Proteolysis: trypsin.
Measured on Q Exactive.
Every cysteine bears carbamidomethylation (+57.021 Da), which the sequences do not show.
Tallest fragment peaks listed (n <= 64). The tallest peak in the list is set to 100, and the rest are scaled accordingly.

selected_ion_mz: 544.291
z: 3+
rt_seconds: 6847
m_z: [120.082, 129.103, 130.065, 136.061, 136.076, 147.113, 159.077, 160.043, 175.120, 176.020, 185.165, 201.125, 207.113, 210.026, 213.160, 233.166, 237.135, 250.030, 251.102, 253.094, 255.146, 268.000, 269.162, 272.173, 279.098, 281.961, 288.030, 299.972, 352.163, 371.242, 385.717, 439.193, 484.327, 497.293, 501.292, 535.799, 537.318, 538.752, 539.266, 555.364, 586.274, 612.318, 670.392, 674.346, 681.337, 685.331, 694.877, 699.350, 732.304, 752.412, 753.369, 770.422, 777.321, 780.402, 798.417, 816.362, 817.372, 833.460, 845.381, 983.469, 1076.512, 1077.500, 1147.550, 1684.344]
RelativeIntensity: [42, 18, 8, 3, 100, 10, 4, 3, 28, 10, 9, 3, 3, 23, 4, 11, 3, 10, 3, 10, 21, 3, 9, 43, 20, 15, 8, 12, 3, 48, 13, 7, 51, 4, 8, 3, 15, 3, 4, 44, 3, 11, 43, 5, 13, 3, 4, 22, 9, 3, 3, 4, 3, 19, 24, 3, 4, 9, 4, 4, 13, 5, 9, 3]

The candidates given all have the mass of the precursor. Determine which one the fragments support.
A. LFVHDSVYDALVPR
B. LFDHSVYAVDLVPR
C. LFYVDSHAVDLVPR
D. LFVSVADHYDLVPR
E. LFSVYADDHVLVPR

Candidate A: LFVHDSVYDALVPR. b and y ions matched to peaks: 13 for A, 6 for B, 5 for C, 5 for D and 5 for E.

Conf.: 99%
Annotated peaks: 175.120 = y1; 272.173 = y2; 371.242 = y3; 484.327 = y4; 555.364 = y5; 670.392 = y6; 833.460 = y7; 497.293 = b4; 612.318 = b5; 699.350 = b6; 798.417 = b7; 1076.512 = b9; 1147.550 = b10; 255.146 = y2-NH3; 681.337 = b6-H2O; 780.402 = b7-H2O; 233.166 = a2; 770.422 = a7; 185.165 = internal-LV-CO; 213.160 = internal-LV; 237.135 = internal-VH; 251.102 = internal-YD-CO; 253.094 = internal-HD; 279.098 = internal-YD; 352.163 = internal-VHD; 439.193 = internal-VHDS; 120.082 = imm F; 136.076 = imm Y